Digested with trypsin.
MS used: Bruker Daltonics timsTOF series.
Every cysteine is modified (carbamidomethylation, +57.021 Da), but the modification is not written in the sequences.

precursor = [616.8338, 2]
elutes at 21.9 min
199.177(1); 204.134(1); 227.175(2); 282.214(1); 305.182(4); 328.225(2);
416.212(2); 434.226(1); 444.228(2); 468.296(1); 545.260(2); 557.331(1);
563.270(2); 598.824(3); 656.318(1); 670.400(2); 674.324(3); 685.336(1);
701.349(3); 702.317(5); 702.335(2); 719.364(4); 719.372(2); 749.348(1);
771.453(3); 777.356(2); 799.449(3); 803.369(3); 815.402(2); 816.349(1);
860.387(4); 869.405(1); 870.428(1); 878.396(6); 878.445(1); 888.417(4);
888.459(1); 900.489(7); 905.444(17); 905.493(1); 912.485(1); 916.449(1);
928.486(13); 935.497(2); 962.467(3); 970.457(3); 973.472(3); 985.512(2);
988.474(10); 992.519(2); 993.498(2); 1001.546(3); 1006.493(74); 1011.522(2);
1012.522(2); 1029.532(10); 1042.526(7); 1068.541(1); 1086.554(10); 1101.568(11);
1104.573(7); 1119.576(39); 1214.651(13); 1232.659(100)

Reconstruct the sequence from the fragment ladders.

The neutral mass of the precursor (m/z 616.8338, 2+) is 1231.653 Da.

y ladder, read from the C-terminal end, beginning with water plus a proton (19.018):
y2 204.134: +185.116 = perhaps G + K (order unknown)
y3 305.182: +101.048 = T
y4 434.226: +129.044 = E
y5 563.270: +129.044 = E
y6 719.372: +156.102 = R
y7 905.444: +186.072 = W
y8 1006.493: +101.049 = T
y9 1119.576: +113.083 = L/I
Last y ion to MH+: 113.08 = L/I

b series | from N-terminus | start H+ (1.007):
b2 227.175: +226.168 = maybe L/I + L/I
b3 328.225: +101.050 = T
b5 670.400: +342.175 = perhaps R + W (order unknown)
b6 799.449: +129.049 = E
b7 928.486: +129.037 = E
b8 1029.532: +101.046 = T
b9 1086.554: +57.022 = G
Subtracting water and the last b ion from MH+: 128.10 = K

LLTWREETGK matches; calculated mass 1231.656 Da. The mass differences alone cannot distinguish L from I.

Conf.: 99%
Assigned peaks:
- 199.177: a2
- 204.134: y2
- 227.175: b2
- 305.182: y3
- 328.225: b3
- 416.212: y4-H2O
- 434.226: y4
- 545.260: y5-H2O
- 563.270: y5
- 670.400: b5
- 701.349: y6-H2O
- 702.335: y6-NH3
- 719.372: y6
- 771.453: a6
- 799.449: b6
- 888.417: y7-NH3
- 900.489: a7
- 905.444: y7
- 928.486: b7
- 988.474: y8-H2O
- 1001.546: a8
- 1006.493: y8
- 1011.522: b8-H2O
- 1029.532: b8
- 1068.541: b9-H2O
- 1086.554: b9
- 1101.568: y9-H2O
- 1119.576: y9
- 1232.659: prec